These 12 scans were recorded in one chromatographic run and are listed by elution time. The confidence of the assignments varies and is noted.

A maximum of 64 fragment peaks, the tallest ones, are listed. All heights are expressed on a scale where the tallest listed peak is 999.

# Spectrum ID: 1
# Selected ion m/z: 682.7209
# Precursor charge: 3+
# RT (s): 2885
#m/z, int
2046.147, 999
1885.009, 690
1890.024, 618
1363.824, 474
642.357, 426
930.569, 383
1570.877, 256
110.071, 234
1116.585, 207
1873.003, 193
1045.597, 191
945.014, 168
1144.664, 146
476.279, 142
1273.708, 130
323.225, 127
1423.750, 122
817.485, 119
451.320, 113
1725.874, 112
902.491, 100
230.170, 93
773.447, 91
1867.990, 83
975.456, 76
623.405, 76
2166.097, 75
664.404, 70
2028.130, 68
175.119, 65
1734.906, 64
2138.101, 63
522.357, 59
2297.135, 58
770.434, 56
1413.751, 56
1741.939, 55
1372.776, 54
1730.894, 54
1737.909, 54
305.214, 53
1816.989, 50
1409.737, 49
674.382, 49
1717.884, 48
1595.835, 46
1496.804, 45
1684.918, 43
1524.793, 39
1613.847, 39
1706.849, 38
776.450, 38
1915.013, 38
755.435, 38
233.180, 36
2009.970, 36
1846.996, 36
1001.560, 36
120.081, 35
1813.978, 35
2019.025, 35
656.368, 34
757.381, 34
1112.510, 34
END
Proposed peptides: {"[TMTpro]-GNPTVEVDLH[Carbamidomethyl]TAK[TMTpro]": "90%"}
Mods: a TMTpro tag on the N-terminus, carbamidomethylation on H10 and a TMTpro tag on K13 | Backbone bonds with an ion: 11 of 12
Labelled peaks: prec (2046.147) | y5 (930.569) | y11 (1570.877) | Imm-H (110.071) | b8 (1116.585) | y6 (1045.597) | y7 (1144.664) | b2 (476.279) | y8 (1273.708) | b10 (1423.750) | y4 (817.485) | y1 (451.320) | b6 (902.491) | b5 (773.447) | y3 (623.405) | y2 (522.357) | y9 (1372.776) | intact tag (305.214) | b4 (674.382) | b12 (1595.835) | a11 (1496.804) | y12 (1684.918) | b11 (1524.793) | b5-H2O (755.435) | b7 (1001.560) | b4-H2O (656.368)

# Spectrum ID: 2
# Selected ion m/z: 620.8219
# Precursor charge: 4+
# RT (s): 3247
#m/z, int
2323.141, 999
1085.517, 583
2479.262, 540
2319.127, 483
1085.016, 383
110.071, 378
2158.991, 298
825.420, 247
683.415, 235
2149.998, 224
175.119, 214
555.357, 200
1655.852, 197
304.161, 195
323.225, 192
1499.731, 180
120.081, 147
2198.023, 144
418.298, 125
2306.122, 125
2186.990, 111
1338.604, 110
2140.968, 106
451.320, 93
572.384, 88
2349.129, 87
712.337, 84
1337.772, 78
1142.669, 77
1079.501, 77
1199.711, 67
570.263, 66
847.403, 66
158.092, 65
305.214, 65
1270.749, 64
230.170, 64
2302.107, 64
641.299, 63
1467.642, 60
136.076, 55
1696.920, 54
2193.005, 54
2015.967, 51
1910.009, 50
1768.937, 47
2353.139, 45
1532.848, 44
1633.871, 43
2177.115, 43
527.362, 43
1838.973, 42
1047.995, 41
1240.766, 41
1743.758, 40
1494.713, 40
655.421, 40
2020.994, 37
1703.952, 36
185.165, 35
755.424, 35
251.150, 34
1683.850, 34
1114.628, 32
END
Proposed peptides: {"[TMTpro]-K[TMTpro]FEEFQTDLAAHEER with a sodium ion in place of a proton (+21.982 Da) (unlocalised)": "90%"}
Labelled peaks: Imm-H (110.071) | y7 (825.420) | y1 (175.119) | b8 (1655.852) | y2 (304.161) | Imm-F (120.081) | y11 (1338.604) | y6 (712.337) | b4 (1142.669) | y4 (570.263) | y1-NH3 (158.092) | intact tag (305.214) | y5 (641.299) | y12 (1467.642) | b9 (1768.937) | b13 (2177.115) | y14 (1743.758)

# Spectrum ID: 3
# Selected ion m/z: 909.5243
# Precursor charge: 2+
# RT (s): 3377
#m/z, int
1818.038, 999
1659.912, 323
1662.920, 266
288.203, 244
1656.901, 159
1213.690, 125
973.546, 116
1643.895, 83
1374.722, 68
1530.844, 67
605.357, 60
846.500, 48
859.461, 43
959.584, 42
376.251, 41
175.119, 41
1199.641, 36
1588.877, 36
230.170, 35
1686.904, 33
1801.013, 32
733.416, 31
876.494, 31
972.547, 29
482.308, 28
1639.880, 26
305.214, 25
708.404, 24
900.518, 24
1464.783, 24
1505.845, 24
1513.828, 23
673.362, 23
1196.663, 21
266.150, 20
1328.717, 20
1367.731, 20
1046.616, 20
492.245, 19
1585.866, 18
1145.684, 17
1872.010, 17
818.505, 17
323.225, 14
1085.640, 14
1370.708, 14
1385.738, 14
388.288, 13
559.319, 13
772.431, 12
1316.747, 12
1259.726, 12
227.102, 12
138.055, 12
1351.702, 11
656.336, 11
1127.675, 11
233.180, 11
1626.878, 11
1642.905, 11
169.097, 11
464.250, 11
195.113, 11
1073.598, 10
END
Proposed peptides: {"K[TMTpro]GDQILSVNGVDLR": "70%", "[TMTpro]-KGDQILSVNGVDLR": "30%"}
The site of the modification is ambiguous.
Labelled peaks, assuming the first: prec (1818.038) | y2 (288.203) | y11 (1213.690) | b12 (1530.844) | b3 (605.357) | b5 (846.500) | y8 (859.461) | b6 (959.584) | y1 (175.119) | b4 (733.416) | y9 (972.547) | intact tag (305.214) | prec-H2O^2 (900.518) | b12-NH3 (1513.828) | y6 (673.362) | y11-NH3 (1196.663) | y12 (1328.717) | y13-H2O (1367.731) | b7 (1046.616) | b8 (1145.684) | a5 (818.505) | y10 (1085.640) | y13 (1385.738) | y5 (559.319) | y7 (772.431) | b10 (1316.747) | b9 (1259.726) | y6-NH3 (656.336) | b8-H2O (1127.675)

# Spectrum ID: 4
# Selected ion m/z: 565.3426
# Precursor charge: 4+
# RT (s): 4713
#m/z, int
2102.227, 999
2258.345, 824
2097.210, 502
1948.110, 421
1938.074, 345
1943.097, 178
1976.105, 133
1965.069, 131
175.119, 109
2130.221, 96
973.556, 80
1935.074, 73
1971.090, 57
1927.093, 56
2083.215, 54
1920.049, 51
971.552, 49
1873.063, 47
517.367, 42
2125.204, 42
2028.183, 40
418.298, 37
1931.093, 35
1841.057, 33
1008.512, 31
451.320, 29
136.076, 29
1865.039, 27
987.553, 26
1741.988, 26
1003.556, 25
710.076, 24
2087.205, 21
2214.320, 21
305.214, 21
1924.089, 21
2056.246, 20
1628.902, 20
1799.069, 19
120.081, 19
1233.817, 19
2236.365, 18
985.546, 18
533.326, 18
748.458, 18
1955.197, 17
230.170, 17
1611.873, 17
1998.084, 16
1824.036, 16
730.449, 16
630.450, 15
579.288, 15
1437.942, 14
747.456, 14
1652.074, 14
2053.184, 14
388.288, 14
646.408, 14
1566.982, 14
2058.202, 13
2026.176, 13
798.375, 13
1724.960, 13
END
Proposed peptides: unknown

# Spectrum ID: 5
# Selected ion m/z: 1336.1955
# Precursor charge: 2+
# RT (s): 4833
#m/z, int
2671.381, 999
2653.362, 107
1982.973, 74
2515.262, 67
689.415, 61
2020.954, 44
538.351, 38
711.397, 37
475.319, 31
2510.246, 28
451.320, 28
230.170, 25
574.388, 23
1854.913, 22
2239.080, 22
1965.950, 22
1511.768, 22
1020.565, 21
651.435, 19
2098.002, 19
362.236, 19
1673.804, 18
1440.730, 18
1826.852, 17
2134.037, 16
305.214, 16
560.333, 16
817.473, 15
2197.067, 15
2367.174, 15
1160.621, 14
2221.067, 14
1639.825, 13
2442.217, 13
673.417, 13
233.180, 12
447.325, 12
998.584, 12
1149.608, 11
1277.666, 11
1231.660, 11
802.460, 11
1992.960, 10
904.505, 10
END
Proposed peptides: {"[TMTpro]-GIVDQSQQAYQEAFEISK[TMTpro], carrying a sodium ion in place of a proton (+21.982 Da) at an undetermined site": "90%"}
Labelled peaks: prec (2671.381) | y14 (1982.973) | b4 (689.415) | b15 (2020.954) | y2 (538.351) | b2 (475.319) | y1 (451.320) | b3 (574.388) | y13 (1854.913) | y14-NH3 (1965.950) | y10 (1511.768) | y3 (651.435) | y15 (2098.002) | b1 (362.236) | b12 (1673.804) | y9 (1440.730) | b16 (2134.037) | intact tag (305.214) | b5 (817.473) | y16 (2197.067) | b8 (1160.621) | b17 (2221.067) | y11 (1639.825) | a2 (447.325) | y6 (998.584) | y7 (1149.608) | y8 (1277.666) | b9 (1231.660) | a15 (1992.960) | b6 (904.505)

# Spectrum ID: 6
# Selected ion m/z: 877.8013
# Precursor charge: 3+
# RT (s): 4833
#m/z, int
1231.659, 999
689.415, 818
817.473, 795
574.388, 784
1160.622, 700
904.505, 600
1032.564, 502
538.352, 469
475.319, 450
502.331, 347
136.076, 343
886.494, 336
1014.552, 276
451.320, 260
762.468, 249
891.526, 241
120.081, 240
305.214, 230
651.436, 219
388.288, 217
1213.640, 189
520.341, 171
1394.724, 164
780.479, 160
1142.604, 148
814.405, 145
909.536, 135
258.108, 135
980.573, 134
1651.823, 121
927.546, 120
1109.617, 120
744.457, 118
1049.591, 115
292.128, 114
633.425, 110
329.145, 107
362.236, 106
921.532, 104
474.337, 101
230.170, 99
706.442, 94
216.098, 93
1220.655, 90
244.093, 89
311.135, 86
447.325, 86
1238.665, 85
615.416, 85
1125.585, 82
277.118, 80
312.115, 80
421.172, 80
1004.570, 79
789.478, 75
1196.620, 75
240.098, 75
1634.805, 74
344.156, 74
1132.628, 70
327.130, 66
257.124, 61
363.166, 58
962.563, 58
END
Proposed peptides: no confident match

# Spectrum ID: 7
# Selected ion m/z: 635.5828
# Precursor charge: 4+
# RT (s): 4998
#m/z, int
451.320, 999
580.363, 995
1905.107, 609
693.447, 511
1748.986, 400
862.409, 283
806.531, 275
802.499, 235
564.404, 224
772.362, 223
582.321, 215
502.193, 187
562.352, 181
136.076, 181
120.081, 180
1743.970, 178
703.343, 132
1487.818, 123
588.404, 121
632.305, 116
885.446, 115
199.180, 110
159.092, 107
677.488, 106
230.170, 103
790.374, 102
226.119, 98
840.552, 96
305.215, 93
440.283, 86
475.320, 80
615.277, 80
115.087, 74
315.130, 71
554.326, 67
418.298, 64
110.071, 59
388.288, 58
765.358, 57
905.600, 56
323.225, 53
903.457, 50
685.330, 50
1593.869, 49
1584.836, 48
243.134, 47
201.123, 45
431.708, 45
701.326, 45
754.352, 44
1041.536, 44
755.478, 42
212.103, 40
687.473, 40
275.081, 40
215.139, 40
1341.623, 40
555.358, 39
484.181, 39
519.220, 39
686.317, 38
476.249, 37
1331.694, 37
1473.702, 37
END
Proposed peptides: {"QGEFGLASIC[Carbamidomethyl]NGGGGASAVLIEK[TMTpro]": "99%"}
Mods: carbamidomethylation on C10 and a TMTpro tag on K23 | Backbone bonds with an ion: 11 of 22
Labelled peaks: y1 (451.320) | y2 (580.363) | y3 (693.447) | y4 (806.531) | b8-H2O (772.362) | b5-NH3 (502.193) | y2-H2O (562.352) | Imm-F (120.081) | b7 (703.343) | b6 (632.305) | b9-H2O (885.446) | b8 (790.374) | intact tag (305.215) | b6-NH3 (615.277) | b3 (315.130) | y5 (905.600) | b9 (903.457) | b7-H2O (685.330) | int IE (243.134) | int SI (201.123) | int C[Carbamidomethyl]N (275.081) | int IE-CO (215.139) | b5 (519.220) | b7-NH3 (686.317)

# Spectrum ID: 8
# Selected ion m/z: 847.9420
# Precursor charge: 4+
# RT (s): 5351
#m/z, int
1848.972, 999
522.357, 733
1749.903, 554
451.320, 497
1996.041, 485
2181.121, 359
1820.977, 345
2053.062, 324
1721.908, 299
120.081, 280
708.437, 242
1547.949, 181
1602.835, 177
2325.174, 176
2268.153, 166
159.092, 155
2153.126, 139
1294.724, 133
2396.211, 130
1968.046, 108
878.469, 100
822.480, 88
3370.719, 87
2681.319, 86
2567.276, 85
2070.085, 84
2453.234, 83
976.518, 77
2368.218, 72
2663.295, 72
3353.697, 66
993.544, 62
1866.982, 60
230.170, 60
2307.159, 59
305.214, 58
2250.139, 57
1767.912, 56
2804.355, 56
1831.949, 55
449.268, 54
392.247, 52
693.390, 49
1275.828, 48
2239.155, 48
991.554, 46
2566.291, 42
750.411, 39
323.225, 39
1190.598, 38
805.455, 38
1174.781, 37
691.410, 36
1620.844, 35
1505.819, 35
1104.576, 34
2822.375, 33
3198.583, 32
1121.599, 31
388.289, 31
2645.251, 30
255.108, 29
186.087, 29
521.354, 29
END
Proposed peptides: no confident match

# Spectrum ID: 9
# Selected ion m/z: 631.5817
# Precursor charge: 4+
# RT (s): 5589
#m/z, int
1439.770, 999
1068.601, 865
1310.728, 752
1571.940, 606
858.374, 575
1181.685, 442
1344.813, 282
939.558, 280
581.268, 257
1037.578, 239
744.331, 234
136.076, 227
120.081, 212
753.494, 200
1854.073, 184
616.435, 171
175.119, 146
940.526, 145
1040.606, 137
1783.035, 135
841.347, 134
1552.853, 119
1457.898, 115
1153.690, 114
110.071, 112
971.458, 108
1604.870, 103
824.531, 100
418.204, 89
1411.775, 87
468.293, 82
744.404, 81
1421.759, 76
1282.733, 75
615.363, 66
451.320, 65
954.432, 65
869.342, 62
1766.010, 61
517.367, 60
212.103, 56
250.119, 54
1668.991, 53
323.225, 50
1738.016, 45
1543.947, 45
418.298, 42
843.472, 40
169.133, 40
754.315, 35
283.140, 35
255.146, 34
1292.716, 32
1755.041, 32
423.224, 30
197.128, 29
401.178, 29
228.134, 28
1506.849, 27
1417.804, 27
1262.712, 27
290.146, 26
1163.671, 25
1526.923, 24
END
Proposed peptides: {"[TMTpro]-IVVHADELEELINYYQDR": "99%"}
Mods: a TMTpro tag on the N-terminus | Backbone bonds with an ion: 17 of 17
Labelled peaks: b10 (1439.770) | b7 (1068.601) | b9 (1310.728) | y6 (858.374) | b8 (1181.685) | b6 (939.558) | y4 (581.268) | y5 (744.331) | Imm-Y (136.076) | b4 (753.494) | b3 (616.435) | y1 (175.119) | a7 (1040.606) | y6-NH3 (841.347) | b11 (1552.853) | a8 (1153.690) | Imm-H (110.071) | y7 (971.458) | b5 (824.531) | y3 (418.204) | a10 (1411.775) | b10-H2O (1421.759) | a9 (1282.733) | b2 (517.367) | b1 (418.298) | b9-H2O (1292.716) | y3-NH3 (401.178) | int IN (228.134) | y2 (290.146) | b8-H2O (1163.671)

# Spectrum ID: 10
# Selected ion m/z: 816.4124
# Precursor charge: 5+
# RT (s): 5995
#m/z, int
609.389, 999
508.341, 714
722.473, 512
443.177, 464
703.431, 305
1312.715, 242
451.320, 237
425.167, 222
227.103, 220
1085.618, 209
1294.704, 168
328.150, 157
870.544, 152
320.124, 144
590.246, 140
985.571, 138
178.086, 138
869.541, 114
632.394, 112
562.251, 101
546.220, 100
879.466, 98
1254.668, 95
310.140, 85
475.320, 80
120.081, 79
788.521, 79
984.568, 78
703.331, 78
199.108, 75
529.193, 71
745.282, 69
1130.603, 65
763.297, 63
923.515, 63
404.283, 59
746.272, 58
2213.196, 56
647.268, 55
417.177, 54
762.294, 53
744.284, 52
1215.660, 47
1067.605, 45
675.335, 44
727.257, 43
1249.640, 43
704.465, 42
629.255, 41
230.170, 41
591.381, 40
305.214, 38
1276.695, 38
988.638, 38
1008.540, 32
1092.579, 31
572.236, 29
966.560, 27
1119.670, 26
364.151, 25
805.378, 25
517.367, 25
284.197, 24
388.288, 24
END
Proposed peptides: {"[TMTpro]-GLPN[Deamidated]GGGGGGGSGSSSSSAEPPLFPDIVELNVGGQVYVTR": "40%", "other": "60%"}
Labelled peaks: y8 (879.466) | b2 (475.320) | Imm-F (120.081) | y20 (2213.196) | intact tag (305.214) | y10 (1092.579)

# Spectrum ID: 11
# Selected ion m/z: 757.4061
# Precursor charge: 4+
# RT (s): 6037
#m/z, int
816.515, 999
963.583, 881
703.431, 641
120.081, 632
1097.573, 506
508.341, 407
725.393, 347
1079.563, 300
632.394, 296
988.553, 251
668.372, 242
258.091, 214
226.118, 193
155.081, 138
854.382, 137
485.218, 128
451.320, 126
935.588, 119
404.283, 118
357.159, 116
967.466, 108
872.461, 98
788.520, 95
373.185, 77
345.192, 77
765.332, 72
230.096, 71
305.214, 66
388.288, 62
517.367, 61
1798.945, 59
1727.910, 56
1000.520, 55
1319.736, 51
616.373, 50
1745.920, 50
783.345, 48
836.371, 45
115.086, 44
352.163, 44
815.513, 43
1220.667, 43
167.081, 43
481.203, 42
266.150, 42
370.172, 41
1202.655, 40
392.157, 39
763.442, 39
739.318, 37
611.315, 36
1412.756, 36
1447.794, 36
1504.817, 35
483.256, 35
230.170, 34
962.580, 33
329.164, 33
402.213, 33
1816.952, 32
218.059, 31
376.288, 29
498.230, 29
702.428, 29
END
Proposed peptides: {"[TMTpro]-VLDALFPC[Carbamidomethyl]VQGGTT[Dehydrated]AIPGAFGC[Carbamidomethyl]GK[TMTpro]": "45%", "[TMTpro]-VLDALFPC[Carbamidomethyl]VQGGT[Dehydrated]TAIPGAFGC[Carbamidomethyl]GK[TMTpro]": "45%"}
The site of the modification is ambiguous.
Labelled peaks, assuming the first: b5 (816.515) | b6 (963.583) | b4 (703.431) | Imm-F (120.081) | y8 (1097.573) | y2 (508.341) | y4 (725.393) | b3 (632.394) | y3 (668.372) | int PC[Carbamidomethyl] (258.091) | int PGA (226.118) | int T[Dehydrated]A (155.081) | int PC[Carbamidomethyl]VQ (485.218) | y1 (451.320) | a6 (935.588) | b1 (404.283) | int PC[Carbamidomethyl]V (357.159) | y5 (872.461) | a5 (788.520) | int PGAF (373.185) | int PC[Carbamidomethyl]-CO (230.096) | intact tag (305.214) | b2 (517.367) | b15-H2O (1798.945) | b14-H2O (1727.910) | y7 (1000.520) | b9 (1319.736) | b14 (1745.920) | b8 (1220.667) | b8-H2O (1202.655) | b10 (1447.794) | b11 (1504.817) | b15 (1816.952) | int GC[Carbamidomethyl] (218.059) | a1 (376.288)

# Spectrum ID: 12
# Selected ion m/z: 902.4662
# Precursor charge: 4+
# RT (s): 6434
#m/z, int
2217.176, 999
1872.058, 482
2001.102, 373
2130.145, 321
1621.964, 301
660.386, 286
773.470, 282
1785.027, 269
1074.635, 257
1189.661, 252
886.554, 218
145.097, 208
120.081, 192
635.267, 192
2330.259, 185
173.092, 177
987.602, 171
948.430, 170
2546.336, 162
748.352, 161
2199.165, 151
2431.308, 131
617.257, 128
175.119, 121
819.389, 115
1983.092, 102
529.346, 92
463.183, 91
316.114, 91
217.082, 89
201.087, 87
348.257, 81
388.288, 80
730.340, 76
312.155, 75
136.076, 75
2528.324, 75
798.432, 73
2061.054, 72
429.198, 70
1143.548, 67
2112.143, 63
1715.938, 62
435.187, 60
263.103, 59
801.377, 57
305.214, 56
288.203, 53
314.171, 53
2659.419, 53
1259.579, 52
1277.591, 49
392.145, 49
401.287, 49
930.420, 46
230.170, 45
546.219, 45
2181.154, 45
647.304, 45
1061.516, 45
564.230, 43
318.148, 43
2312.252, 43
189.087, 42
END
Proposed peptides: {"TAFDEAIAELDTLSEESYK[TMTpro]DSTLIMQLLR": "99%"}
Mods: a TMTpro tag on K19 | Backbone bonds with an ion: 26 of 28
Labelled peaks: y16 (2217.176) | y13 (1872.058) | y14 (2001.102) | y15 (2130.145) | y11 (1621.964) | y5 (660.386) | y6 (773.470) | y12 (1785.027) | y9 (1074.635) | y10 (1189.661) | y7 (886.554) | a2 (145.097) | Imm-F (120.081) | b6 (635.267) | y17 (2330.259) | b2 (173.092) | y8 (987.602) | b9 (948.430) | y19 (2546.336) | b7 (748.352) | y16-H2O (2199.165) | y18 (2431.308) | b6-H2O (617.257) | y1 (175.119) | b8 (819.389) | y14-H2O (1983.092) | y4 (529.346) | int AFDE (463.183) | int DEA (316.114) | int DT (217.082) | int EA (201.087) | b7-H2O (730.340) | Imm-Y (136.076) | y19-H2O (2528.324) | int SYK[TMTpro]D (798.432) | int DEAI (429.198) | y15-H2O (2112.143) | b4 (435.187) | int FD (263.103) | b8-H2O (801.377) | intact tag (305.214) | y2 (288.203) | int EAI (314.171) | y20 (2659.419) | b12-H2O (1259.579) | b12 (1277.591) | int FDE (392.145) | y3 (401.287) | b9-H2O (930.420) | b5-H2O (546.219) | b10 (1061.516) | b5 (564.230) | y17-H2O (2312.252) | int ST (189.087)

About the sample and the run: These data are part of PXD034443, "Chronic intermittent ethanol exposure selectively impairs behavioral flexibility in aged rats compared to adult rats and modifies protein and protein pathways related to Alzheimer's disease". In terms of species, the sample is from Rattus norvegicus. The sample: material: hippocampus; time: young adult (8 weeks old at start); tmt mix: ethanol gavage and water gavage rats; fraction: 22. The peptides result from digestion with trypsin. Run on Q Exactive HF.